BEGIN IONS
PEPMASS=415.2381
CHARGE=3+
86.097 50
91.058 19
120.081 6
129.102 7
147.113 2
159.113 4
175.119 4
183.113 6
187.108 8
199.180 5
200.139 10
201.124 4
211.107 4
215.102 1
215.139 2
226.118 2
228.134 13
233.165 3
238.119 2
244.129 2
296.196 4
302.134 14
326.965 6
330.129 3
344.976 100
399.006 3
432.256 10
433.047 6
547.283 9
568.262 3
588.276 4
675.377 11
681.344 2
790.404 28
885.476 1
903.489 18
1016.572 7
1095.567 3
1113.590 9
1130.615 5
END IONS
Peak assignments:
- 86.097: imm L/I
- 175.119: y1
- 183.113: int TV-H2O
- 200.139: a2
- 201.124: int TV
- 211.107: b2-NH3
- 228.134: b2
- 244.129: int DK
- 432.256: y4
- 547.283: y5
- 675.377: y6
- 790.404: y7
- 885.476: y8-H2O
- 903.489: y8
- 1016.572: y9
- 1113.590: y10-NH3
- 1130.615: y10
Candidates, best first:
1) LNIIDKDGTVR, probability 0.99
Modifications: none | Calculated monoisotopic mass: 1242.6932 Da | Precursor error: -0.6 ppm | Matched intensity: 48% | Cleavages seen: 8 of 10 | Taxon: Candidatus Nitrosocaldus | Residues the ladder does not order: G8-V10

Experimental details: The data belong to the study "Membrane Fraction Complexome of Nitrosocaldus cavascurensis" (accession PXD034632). The sample under study is from Candidatus Nitrosocaldus cavascurensis. Sample conditions: material: cell membrane fraction; medium: freshwater medium with 1 mM ammonium chloride and 1 mM pyruvate; setting: bioreactor batch culture at 68 °C, pH 7.0; extract: n-dodecyl-beta-D-maltoside solubilized membrane proteins, blue-native PAGE gel bands. Digestion: trypsin. Instrument = Q Exactive HF. Peaks come from MaxQuant's processed lists, in which most multiply charged fragments are given as 1+.